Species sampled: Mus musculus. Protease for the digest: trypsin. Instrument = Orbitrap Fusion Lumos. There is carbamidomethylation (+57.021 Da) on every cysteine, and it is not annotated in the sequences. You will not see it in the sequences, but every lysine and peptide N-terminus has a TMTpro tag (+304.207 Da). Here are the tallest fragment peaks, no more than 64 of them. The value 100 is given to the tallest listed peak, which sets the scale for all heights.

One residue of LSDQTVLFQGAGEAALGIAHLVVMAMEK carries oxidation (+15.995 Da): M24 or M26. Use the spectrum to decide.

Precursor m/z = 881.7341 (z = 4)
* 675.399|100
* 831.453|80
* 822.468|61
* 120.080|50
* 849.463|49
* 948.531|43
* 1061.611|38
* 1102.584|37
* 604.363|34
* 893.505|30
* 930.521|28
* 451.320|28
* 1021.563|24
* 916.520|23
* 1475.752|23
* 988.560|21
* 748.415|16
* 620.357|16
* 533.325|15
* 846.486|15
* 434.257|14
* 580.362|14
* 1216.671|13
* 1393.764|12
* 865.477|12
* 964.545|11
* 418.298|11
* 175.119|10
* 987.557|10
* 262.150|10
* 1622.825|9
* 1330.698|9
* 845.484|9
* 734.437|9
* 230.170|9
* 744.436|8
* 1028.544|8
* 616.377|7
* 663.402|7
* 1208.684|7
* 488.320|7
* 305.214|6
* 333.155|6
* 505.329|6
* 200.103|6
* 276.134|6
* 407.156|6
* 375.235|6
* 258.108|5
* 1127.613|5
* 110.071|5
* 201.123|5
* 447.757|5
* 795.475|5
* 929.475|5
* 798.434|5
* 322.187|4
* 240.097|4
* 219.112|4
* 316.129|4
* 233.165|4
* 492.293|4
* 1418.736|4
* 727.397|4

The ion evidence from y3 at 727.397 and y4 at 798.434 matches a modified M26 and not a modification on M24. Site = M26; peptide = LSDQTVLFQGAGEAALGIAHLVVMAM[Oxidation]EK.

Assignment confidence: 0.98
What each peak is:
* 451.320 = y1
* 580.362 = y2
* 727.397 = y3
* 798.434 = y4
* 929.475 = y5
* 1028.544 = y6
* 1127.613 = y7
* 418.298 = b1
* 505.329 = b2
* 620.357 = b3
* 748.415 = b4
* 849.463 = b5
* 948.531 = b6
* 1061.611 = b7
* 1208.684 = b8
* 1393.764 = b10
* 663.402 = y3-CH4SO
* 734.437 = y4-CH4SO
* 865.477 = y5-CH4SO
* 964.545 = y6-CH4SO
* 893.505 = y14-NH3++
* 1021.563 = y17-H2O++
* 831.453 = b5-H2O
* 930.521 = b6-H2O
* 201.123 = internal TV
* 240.097 = internal AGE-H2O
* 258.108 = internal AGE
* 276.134 = internal FQ
* 322.187 = internal IAH
* 333.155 = internal FQG
* 110.071 = H immonium
* 120.080 = F immonium
* 305.214 = intact tag
Probably mixed in: EVAAFAQFGSDLDAATQQLLSR (3+, m/z 881.46): y1 175.119, y2 262.150, y3 375.235, y4 488.320, b2 533.325, b3 604.363, y5 616.377, b4 675.399, y6 744.436, b5 822.468, y7 845.484, y8 916.520, y9 987.557, y10 1102.584, y12 1330.698